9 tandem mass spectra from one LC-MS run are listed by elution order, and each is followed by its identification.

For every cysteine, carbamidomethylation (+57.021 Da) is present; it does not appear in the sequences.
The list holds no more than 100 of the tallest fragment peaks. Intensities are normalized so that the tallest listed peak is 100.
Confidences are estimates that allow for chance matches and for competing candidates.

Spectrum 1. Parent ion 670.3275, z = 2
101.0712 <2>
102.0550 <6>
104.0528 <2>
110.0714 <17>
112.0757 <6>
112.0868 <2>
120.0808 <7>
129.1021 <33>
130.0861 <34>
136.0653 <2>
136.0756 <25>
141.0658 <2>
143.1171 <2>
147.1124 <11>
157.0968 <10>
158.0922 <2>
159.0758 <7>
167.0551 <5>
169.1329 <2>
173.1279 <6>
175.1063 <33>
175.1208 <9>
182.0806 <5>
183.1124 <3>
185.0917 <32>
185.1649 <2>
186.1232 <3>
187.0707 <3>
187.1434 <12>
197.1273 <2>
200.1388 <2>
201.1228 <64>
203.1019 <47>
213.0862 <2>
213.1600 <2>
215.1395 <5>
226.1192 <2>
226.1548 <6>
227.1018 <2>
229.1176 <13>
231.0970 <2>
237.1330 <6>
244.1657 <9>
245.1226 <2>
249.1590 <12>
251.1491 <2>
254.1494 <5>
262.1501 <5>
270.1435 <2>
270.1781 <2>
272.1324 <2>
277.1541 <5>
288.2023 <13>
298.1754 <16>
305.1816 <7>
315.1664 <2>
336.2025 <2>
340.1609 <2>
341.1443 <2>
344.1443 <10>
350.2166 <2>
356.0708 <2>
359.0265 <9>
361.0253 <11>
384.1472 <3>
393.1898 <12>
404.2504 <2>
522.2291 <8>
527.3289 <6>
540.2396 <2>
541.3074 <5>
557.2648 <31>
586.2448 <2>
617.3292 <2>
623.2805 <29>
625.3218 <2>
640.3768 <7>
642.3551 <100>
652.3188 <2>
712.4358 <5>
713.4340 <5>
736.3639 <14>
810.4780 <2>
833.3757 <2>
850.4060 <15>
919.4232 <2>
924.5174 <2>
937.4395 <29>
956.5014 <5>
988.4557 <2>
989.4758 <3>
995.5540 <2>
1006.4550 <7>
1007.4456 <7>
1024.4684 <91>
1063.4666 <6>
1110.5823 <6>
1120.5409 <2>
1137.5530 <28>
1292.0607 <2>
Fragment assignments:
175.1208: y1 +R
262.1501: y2 +S
393.1898: y3 +M
522.2291: y4 +E
623.2805: y5 +T
736.3639: y6 +L
850.4060: y7 +N
937.4395: y8 +S
1024.4684: y9 +S
1137.5530: y10 +I
203.1019: b2 +TT
158.0922: y1-NH3
245.1226: y2-NH3
833.3757: y7-NH3
919.4232: y8-H2O
1006.4550: y9-H2O
1007.4456: y9-NH3
185.0917: b2-H2O
298.1754: b3-H2O
175.1063: a2
315.1664: internal SNL
102.0550: Imm-E
104.0528: Imm-M
112.0868: Imm-R-NH3
Suggested sequence: TTISSNLTEMSR (confidence 99%)
Modified residues: none
Species: Homo sapiens

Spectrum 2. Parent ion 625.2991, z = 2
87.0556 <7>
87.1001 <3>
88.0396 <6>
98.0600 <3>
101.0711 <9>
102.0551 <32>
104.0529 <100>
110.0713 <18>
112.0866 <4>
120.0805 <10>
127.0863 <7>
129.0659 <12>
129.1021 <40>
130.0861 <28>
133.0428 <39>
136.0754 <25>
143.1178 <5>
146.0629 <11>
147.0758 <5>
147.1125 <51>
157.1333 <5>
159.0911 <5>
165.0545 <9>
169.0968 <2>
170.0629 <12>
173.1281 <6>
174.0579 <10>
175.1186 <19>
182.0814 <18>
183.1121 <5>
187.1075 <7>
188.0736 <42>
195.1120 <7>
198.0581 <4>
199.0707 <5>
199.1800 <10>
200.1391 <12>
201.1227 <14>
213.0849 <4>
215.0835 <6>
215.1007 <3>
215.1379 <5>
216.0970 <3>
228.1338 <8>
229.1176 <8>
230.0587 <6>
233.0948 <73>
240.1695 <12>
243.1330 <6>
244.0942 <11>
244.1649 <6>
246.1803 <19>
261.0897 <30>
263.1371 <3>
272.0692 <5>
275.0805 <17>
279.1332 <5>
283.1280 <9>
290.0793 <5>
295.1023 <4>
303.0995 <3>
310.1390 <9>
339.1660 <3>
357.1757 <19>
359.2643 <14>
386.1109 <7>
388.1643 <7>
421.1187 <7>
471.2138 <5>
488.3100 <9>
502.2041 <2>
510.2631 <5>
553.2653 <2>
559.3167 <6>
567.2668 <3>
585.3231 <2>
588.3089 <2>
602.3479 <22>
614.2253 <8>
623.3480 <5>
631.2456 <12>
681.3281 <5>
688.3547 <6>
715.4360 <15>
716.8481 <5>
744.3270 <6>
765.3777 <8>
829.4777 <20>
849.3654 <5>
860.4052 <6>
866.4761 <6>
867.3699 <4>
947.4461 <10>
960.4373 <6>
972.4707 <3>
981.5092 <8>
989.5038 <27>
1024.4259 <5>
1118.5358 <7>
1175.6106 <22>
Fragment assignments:
147.1125: y1 +K
246.1803: y2 +V
359.2643: y3 +L
488.3100: y4 +E
602.3479: y5 +N
715.4360: y6 +L
829.4777: y7 +N
989.5038: y8 +C
1118.5358: y9 +E
261.0897: b2 +ME
421.1187: b3 +C
129.1021: y1-H2O
130.0861: y1-NH3
585.3231: y5-NH3
972.4707: y8-NH3
233.0948: a2
339.1660: internal LNE-H2O
357.1757: internal LNE
388.1643: internal CNL
502.2041: internal CNLN
87.0556: Imm-N
102.0551: Imm-E
104.0529: Imm-M
133.0428: Imm-C(cam)
Suggested sequence: MECNLNELVK (confidence 99%)
Modified residues: only the fixed ones
Species: Homo sapiens

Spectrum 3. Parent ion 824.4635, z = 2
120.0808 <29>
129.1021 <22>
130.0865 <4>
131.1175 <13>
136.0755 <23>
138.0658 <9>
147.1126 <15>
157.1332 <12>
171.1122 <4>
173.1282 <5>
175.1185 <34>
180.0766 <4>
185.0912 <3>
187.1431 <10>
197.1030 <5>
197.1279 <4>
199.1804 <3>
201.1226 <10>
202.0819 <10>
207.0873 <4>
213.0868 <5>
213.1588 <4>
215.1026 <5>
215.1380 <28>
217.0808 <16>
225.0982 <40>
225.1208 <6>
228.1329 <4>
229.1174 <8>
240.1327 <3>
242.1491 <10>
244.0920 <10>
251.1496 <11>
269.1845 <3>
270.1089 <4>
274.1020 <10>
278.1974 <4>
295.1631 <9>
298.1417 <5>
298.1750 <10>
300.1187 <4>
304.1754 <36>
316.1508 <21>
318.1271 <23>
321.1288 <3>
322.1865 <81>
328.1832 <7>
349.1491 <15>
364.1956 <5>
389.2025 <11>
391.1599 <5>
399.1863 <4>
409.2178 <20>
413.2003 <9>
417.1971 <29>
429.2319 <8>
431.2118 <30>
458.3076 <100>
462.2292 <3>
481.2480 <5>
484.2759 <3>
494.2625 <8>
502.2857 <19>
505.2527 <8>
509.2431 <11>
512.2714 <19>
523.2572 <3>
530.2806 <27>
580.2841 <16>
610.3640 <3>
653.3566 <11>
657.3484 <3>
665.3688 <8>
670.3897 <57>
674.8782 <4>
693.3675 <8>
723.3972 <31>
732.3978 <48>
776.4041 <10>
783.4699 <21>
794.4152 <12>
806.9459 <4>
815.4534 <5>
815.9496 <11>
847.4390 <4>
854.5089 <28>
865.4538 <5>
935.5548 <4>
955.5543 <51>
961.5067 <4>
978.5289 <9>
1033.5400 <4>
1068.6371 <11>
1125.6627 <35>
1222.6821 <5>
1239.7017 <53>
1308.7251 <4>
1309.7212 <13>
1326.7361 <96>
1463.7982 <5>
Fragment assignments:
175.1185: y1 +R
458.3076: y4 +GLL
670.3897: y6 +PD
783.4699: y7 +L
854.5089: y8 +A
955.5543: y9 +T
1068.6371: y10 +L
1125.6627: y11 +G
1239.7017: y12 +N
1326.7361: y13 +S
1463.7982: y14 +H
732.3978: y14++
322.1865: b3 +ALH
409.2178: b4 +S
523.2572: b5 +N
580.2841: b6 +G
693.3675: b7 +L
794.4152: b8 +T
865.4538: b9 +A
978.5289: b10 +L
653.3566: y6-NH3
1222.6821: y12-NH3
1308.7251: y13-H2O
1309.7212: y13-NH3
723.3972: y14-H2O++
304.1754: b3-H2O
505.2527: b5-H2O
776.4041: b8-H2O
389.2025: b8-NH3++
847.4390: b9-H2O
961.5067: b10-NH3
157.1332: a2
665.3688: a7
815.4534: prec-H2O++
815.9496: prec-NH3++
171.1122: internal GL
185.0912: internal PD-CO
187.1431: internal LT-CO
197.1030: internal HS-CO
197.1279: internal LT-H2O
202.0819: internal SN
207.0873: internal HS-H2O
213.0868: internal PD
215.1380: internal LT
225.0982: internal HS
251.1496: internal LH
270.1089: internal PDG
Suggested sequence: ALHSNGLTALPDGLLR (confidence 99%)
Modified residues: none
Species: Homo sapiens

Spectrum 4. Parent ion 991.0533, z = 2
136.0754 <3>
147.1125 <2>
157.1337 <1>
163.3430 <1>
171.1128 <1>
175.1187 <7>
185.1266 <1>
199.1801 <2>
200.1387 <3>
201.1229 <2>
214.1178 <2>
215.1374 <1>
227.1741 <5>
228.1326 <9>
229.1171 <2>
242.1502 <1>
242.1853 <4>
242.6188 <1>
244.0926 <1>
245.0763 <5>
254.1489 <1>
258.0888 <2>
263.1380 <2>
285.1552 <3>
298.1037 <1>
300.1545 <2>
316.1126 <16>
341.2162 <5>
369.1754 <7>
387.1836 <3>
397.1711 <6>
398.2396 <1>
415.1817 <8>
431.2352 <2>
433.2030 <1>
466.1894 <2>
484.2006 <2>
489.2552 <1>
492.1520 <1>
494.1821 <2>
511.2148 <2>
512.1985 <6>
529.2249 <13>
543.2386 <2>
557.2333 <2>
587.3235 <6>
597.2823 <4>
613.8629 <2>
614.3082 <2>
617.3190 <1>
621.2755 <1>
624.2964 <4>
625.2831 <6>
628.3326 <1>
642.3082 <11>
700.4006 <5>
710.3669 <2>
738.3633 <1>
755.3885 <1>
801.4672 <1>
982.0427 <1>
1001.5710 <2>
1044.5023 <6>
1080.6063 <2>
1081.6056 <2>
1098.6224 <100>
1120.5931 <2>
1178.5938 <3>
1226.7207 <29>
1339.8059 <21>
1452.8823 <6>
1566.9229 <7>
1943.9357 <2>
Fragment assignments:
175.1187: y1 +R
431.2352: y5
587.3235: y7 +GV
700.4006: y8 +I
1001.5710: y11 +STI
1098.6224: y12 +P
1226.7207: y13 +K
613.8629: y13++
1339.8059: y14 +L
1452.8823: y15 +I
1566.9229: y16 +N
245.0763: b2 +ED
316.1126: b3 +A
415.1817: b4 +V
529.2249: b5 +N
642.3082: b6 +I
755.3885: b7 +L
1080.6063: y12-H2O
1081.6056: y12-NH3
298.1037: b3-H2O
397.1711: b4-H2O
511.2148: b5-H2O
512.1985: b5-NH3
624.2964: b6-H2O
625.2831: b6-NH3
738.3633: b7-NH3
387.1836: a4
982.0427: prec-H2O++
171.1128: internal AV
199.1801: internal IL-CO
200.1387: internal NI-CO
214.1178: internal VN
215.1374: internal TI
227.1741: internal IL
228.1326: internal NI
242.1853: internal LK
285.1552: internal AVN
341.2162: internal NIL
398.2396: internal AVNI
Suggested sequence: EDAVNILKPSTIIGVAGAGR (confidence 99%)
Modified residues: none
Species: Homo sapiens

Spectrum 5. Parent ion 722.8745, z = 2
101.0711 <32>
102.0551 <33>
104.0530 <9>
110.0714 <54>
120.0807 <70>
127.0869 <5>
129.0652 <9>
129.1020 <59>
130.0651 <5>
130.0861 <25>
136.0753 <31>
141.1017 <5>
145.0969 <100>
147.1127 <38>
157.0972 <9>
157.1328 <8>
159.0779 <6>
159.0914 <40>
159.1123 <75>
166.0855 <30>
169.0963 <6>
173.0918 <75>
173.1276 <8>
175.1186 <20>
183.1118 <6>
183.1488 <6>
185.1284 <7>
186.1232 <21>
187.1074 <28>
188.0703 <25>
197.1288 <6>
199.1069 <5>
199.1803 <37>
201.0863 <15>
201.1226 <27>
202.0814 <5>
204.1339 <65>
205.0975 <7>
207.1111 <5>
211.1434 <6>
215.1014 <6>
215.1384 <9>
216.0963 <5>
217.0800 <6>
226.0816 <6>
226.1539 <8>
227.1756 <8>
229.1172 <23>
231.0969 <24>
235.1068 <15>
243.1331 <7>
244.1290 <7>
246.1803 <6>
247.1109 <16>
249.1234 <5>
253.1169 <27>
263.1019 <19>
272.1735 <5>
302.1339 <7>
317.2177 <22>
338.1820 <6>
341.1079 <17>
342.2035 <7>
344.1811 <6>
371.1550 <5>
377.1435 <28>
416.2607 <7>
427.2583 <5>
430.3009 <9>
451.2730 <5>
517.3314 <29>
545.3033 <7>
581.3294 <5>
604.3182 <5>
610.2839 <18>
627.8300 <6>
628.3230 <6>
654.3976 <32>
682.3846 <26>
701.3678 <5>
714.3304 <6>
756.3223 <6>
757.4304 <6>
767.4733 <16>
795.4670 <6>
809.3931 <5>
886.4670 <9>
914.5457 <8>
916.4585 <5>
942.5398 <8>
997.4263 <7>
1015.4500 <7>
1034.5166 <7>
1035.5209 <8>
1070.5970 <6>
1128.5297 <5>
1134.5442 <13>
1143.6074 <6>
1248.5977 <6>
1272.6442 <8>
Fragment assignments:
147.1127: y1 +K
204.1339: y2 +G
317.2177: y3 +L
430.3009: y4 +L
517.3314: y5 +S
654.3976: y6 +H
767.4733: y7 +L
914.5457: y8 +F
1143.6074: y10 +ND
1272.6442: y11 +E
173.0918: b2 +TA
302.1339: b3 +E
1015.4500: b9
1128.5297: b10 +L
129.1020: y1-H2O
130.0861: y1-NH3
186.1232: y2-H2O
187.1074: y2-NH3
627.8300: y11-H2O++
628.3230: y11-NH3++
997.4263: b9-H2O
145.0969: a2
338.1820: internal LHS
377.1435: internal NDF
102.0551: Imm-E
110.0714: Imm-H
120.0807: Imm-F
Suggested sequence: TAENDFLHSLLGK (confidence 99%)
Modified residues: none
Species: Homo sapiens

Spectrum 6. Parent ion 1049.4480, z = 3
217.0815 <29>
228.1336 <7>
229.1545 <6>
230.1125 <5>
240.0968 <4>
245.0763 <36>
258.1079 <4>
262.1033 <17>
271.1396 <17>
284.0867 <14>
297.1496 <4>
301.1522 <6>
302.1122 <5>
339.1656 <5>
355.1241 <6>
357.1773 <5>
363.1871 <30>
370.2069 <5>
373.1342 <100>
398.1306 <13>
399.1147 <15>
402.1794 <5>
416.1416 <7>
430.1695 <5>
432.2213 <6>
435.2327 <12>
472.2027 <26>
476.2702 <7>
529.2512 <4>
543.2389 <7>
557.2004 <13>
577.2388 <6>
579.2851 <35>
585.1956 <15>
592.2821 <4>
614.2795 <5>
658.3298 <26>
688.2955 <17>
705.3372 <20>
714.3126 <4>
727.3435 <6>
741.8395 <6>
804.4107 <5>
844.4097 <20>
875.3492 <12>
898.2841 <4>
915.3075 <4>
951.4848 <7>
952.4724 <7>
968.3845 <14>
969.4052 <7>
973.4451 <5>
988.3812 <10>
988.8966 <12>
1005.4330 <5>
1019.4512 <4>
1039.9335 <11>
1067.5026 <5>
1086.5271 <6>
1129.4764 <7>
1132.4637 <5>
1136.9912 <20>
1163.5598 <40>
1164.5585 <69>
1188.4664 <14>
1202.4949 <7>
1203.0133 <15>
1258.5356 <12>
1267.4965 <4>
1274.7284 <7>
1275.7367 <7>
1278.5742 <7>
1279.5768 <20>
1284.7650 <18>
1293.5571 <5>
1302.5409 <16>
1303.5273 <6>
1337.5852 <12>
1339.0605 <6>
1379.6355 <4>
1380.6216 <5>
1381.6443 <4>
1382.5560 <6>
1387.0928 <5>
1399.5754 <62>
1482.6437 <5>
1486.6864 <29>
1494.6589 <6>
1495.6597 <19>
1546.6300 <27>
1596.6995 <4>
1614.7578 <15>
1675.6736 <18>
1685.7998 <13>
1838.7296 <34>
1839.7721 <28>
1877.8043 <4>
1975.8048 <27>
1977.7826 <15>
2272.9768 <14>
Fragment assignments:
432.2213: y4
579.2851: y5 +F
968.3845: y8 +NCD
1188.4664: y10 +GY
1302.5409: y11 +N
1399.5754: y12 +P
1546.6300: y13 +F
1675.6736: y14 +E
1838.7296: y15 +Y
1975.8048: y16 +H
2272.9768: y19 +PTV
1136.9912: y19++
1202.4949: y20++ +M
1337.5852: y23++ +AAQ
1387.0928: y24++ +V
245.0763: b2 +DE
373.1342: b3 +Q
472.2027: b4 +V
543.2389: b5 +A
614.2795: b6 +A
1382.5560: y12-NH3
1293.5571: y22-NH3++
355.1241: b3-H2O
217.0815: a2
240.0968: internal GAE-H2O
258.1079: internal GAE
271.1396: internal AAQ
339.1656: internal EQV-H2O
357.1773: internal EQV
370.2069: internal QVAA
402.1794: internal AAQM
430.1695: internal HYE
435.2327: internal PTVH
577.2388: internal HYEF
727.3435: internal PTVHYE
Suggested sequence: DEQVAAQMPTVHYEFPNGYNCDFGAER isolated at M+1 (confidence 85%); alternatively DEQVAAQ[+0.9840]MPTVHYEFPNGYNCDFGAER (confidence 5%)
Modified residues: only the fixed ones
Species: Homo sapiens
Probable second peptide in the scan: TQALAQSGQQLEWPEAWR, 2+, precursor 1050.02. Ions: b2 230.1125, b3 301.1522, y5 658.3298, y6 844.4097, y7 973.4451, y8 1086.5271, y13 1614.7578, y14 1685.7998

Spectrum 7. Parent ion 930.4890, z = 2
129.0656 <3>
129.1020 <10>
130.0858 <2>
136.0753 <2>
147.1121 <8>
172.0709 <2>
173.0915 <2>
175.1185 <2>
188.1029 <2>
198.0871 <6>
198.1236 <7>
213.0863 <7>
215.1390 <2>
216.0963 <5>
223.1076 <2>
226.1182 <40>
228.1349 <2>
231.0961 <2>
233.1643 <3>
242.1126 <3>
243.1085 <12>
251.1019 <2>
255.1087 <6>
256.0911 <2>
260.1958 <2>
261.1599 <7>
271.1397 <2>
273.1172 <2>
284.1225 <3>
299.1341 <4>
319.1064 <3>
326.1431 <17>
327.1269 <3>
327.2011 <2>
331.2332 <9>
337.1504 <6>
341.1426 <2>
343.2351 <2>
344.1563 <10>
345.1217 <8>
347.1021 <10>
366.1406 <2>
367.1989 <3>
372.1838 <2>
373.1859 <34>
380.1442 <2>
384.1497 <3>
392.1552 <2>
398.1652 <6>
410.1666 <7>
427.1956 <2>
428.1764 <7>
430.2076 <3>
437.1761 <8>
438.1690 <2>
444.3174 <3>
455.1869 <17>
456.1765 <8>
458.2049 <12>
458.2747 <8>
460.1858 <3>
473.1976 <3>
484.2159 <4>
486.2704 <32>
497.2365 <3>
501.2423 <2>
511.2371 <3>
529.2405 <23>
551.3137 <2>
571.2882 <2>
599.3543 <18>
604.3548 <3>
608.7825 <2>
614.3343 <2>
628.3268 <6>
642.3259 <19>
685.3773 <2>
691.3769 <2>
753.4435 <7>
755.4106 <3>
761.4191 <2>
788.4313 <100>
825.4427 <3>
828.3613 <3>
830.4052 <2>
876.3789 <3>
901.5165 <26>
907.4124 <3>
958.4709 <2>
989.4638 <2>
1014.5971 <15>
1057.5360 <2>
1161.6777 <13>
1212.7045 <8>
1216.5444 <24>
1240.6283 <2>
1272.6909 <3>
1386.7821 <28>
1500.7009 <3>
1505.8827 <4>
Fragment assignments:
147.1121: y1 +K
260.1958: y2 +I
331.2332: y3 +A
444.3174: y4 +I
604.3548: y5 +C
691.3769: y6 +S
788.4313: y7 +P
901.5165: y8 +I
1014.5971: y9 +I
1161.6777: y10 +F
1386.7821: y12 +PQ
129.0656: b2 +AG
243.1085: b3 +N
344.1563: b4 +T
473.1976: b5 +E
958.4709: b9
129.1020: y1-H2O
130.0858: y1-NH3
1272.6909: y11-NH3
685.3773: y12-NH3++
326.1431: b4-H2O
327.1269: b4-NH3
455.1869: b5-H2O
456.1765: b5-NH3
255.1087: internal GNT-H2O
273.1172: internal GNT
345.1217: internal PSC
373.1859: internal PQF
458.2049: internal IPSC
486.2704: internal PQFI
529.2405: internal PSCIA
599.3543: internal PQFII
642.3259: internal PSCIAI
Suggested sequence: AGNTEPQFIIPSCIAIK isolated at M+1 (confidence 90%)
Modified residues: only the fixed ones
Species: Homo sapiens

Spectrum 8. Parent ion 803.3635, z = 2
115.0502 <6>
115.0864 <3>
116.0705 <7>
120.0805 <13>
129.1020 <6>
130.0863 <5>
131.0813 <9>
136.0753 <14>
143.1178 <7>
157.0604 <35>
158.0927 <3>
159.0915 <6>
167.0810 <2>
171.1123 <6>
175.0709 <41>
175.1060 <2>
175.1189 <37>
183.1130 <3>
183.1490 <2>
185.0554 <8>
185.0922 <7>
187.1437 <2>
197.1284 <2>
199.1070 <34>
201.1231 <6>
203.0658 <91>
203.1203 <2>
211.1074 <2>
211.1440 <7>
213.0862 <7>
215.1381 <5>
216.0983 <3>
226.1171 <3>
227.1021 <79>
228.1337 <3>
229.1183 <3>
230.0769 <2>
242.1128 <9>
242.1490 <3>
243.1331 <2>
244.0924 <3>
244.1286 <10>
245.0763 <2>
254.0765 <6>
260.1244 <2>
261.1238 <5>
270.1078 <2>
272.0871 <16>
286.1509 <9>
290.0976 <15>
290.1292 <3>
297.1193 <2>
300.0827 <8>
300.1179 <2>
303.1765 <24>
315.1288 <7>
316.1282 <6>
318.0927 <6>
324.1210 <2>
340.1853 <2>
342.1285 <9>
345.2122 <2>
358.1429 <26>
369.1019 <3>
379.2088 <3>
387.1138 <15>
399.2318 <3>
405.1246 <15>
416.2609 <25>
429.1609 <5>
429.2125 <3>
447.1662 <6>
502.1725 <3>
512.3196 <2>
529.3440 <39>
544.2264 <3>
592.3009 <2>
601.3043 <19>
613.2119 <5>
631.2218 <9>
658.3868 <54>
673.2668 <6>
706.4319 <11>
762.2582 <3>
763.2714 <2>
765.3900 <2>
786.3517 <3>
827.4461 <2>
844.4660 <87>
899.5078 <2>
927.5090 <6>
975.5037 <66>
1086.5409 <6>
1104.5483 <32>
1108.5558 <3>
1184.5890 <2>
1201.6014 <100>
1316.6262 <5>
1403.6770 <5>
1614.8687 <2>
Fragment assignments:
175.1189: y1 +R
303.1765: y2 +Q
416.2609: y3 +L
529.3440: y4 +L
658.3868: y5 +E
844.4660: y6 +W
975.5037: y7 +M
1104.5483: y8 +E
1201.6014: y9 +P
601.3043: y9++
1316.6262: y10 +D
203.0658: b2 +SD
290.0976: b3 +S
405.1246: b4 +D
502.1725: b5 +P
631.2218: b6 +E
762.2582: b7 +M
158.0927: y1-NH3
286.1509: y2-NH3
399.2318: y3-NH3
512.3196: y4-NH3
827.4461: y6-NH3
1086.5409: y8-H2O
592.3009: y9-H2O++
185.0554: b2-H2O
272.0871: b3-H2O
387.1138: b4-H2O
613.2119: b6-H2O
175.0709: a2
185.0922: internal DP-CO
199.1070: internal PE-CO
213.0862: internal DP
215.1381: internal EL-CO
227.1021: internal PE
242.1490: internal LQ
243.1331: internal EL
300.0827: internal DSD-H2O
300.1179: internal SDP
316.1282: internal WE
318.0927: internal DSD
324.1210: internal DPE-H2O
342.1285: internal DPE
358.1429: internal PEM
429.1609: internal SDPE
429.2125: internal WEL
447.1662: internal EMW
673.2668: internal PEMWE
786.3517: internal PEMWEL
159.0915: Imm-W
Suggested sequence: SDSDPEMWELLQR (confidence 99%)
Modified residues: none
Species: Homo sapiens

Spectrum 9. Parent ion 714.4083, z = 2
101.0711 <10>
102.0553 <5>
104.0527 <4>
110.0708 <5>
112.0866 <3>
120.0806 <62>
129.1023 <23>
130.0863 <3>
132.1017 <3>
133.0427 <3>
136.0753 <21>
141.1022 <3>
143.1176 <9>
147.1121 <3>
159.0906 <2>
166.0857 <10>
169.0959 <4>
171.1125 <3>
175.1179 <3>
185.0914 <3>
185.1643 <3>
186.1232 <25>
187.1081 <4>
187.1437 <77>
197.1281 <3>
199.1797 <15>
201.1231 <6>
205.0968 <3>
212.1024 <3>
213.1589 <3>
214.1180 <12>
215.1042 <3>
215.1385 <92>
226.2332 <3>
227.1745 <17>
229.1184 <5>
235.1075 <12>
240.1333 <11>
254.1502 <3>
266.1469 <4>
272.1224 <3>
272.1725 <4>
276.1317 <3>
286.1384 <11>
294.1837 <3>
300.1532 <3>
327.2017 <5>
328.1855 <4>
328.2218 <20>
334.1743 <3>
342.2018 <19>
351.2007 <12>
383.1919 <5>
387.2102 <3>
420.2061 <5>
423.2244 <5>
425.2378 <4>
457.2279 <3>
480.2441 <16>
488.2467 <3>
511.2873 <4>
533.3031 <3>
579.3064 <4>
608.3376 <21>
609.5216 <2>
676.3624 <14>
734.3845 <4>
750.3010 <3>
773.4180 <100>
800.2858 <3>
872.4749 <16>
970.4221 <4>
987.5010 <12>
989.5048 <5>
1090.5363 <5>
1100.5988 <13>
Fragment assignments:
166.0857: y1 +F
294.1837: y2 +K
423.2244: y3 +E
579.3064: y5 +GV
676.3624: y6 +P
773.4180: y7 +P
387.2102: y7++
872.4749: y8 +V
987.5010: y9 +D
1100.5988: y10 +L
215.1385: b2 +TL
328.2218: b3 +I
197.1281: b2-H2O
187.1437: a2
199.1797: internal LI-CO
201.1231: internal LD-CO
227.1745: internal LI
229.1184: internal LD
254.1502: internal PGV
286.1384: internal GVE
328.1855: internal LDV
342.2018: internal ILD
351.2007: internal VPPG
383.1919: internal PGVE
425.2378: internal LDVP
480.2441: internal PPGVE
511.2873: internal PGVEK
608.3376: internal PPGVEK
102.0553: Imm-E
120.0806: Imm-F
Suggested sequence: TLILDVPPGVEKF (confidence 98%)
Modified residues: none
Species: Homo sapiens

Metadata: In terms of species, the sample is from Homo sapiens. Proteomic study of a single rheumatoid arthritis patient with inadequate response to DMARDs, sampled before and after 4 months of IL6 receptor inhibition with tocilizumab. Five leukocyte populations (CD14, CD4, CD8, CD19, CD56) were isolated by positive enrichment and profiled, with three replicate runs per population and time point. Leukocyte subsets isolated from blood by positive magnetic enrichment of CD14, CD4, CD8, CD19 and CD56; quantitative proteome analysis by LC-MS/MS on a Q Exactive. Recorded for this sample: clinical group: rheumatoid arthritis; material: CD14+ monocytes; treatment: tocilizumab; time: 4 months; method: LC-MS/MS Q Exactive. The fragmentation method was HCD.